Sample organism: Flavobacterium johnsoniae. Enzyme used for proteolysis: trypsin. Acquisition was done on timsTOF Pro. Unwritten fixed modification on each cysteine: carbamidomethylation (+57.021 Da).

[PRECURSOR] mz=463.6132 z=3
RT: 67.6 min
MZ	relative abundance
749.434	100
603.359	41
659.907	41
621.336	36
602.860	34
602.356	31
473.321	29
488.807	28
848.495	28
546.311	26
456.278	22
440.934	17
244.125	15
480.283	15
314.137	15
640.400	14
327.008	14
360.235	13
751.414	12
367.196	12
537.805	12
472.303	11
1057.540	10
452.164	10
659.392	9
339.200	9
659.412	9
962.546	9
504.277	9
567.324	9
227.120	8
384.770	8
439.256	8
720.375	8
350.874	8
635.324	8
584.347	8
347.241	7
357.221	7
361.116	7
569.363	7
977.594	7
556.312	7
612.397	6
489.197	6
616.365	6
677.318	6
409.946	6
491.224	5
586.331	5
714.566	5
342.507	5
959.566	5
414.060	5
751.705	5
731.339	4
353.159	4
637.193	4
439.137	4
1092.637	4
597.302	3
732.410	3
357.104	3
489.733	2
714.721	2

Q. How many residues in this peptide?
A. The peptide is 12 residues long.

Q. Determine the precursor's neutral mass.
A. First m/z − 1.00728, then × 3: 1387.818 Da.

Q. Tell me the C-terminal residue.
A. Lysine, written K.

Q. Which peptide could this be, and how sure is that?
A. ALLDKVFELGRK
Estimated confidence: 99%

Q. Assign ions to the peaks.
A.
y3 360.235
y4 473.321
y5 602.356
y6 749.434
y7 848.495
y8++ 488.807
y9++ 546.311
y10++ 602.860
y11++ 659.392
b6 640.400
y5-H2O 584.347
y6-NH3 732.410
y8-NH3 959.566
y8-NH3++ 480.283
y9-NH3++ 537.805
internal LDKV 456.278
internal KVFE 504.277
y10++ isotope 603.359